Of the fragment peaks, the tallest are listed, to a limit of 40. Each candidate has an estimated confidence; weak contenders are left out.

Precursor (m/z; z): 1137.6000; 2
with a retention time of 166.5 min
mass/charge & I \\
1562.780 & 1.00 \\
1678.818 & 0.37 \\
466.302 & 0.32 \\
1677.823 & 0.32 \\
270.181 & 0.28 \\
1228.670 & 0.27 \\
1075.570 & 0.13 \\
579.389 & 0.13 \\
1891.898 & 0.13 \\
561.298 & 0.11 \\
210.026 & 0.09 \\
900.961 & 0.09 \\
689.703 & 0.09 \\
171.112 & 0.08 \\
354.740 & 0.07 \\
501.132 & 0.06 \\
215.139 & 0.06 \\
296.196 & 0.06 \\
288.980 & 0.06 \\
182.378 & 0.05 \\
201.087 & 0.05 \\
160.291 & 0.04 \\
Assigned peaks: 561.30 [y5], 1075.57 [y11], 1562.78 [y16], 171.11 [b2], 270.18 [b3], 466.30 [b5-H2O], 579.39 [b6-H2O], 215.14 [int. LT]
Peptide call: VAVLTIDPTSAMTGGSVLGDLTR 0.90
Modified residues: none
Molecular formula: C97H168N26O34S
Precursor mass error: -3.6 ppm
Matched intensity: 55%
Bond coverage: 5 of 22
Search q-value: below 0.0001
Protein match: Methylmalonic aciduria type A homolog, mitochondrial (mmaa-1, Q22111)
Protein's organism: Caenorhabditis elegans
Residues whose order the peaks leave open: V1-A2, L4-D7, P8-M12, T13-L18, G19-R23

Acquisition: Taxonomy: Caenorhabditis elegans. Sample conditions: material: whole worms; extract: tryptic digest of worm lysate. Digestion of the proteins employed trypsin. The mass spectrometer was Q Exactive.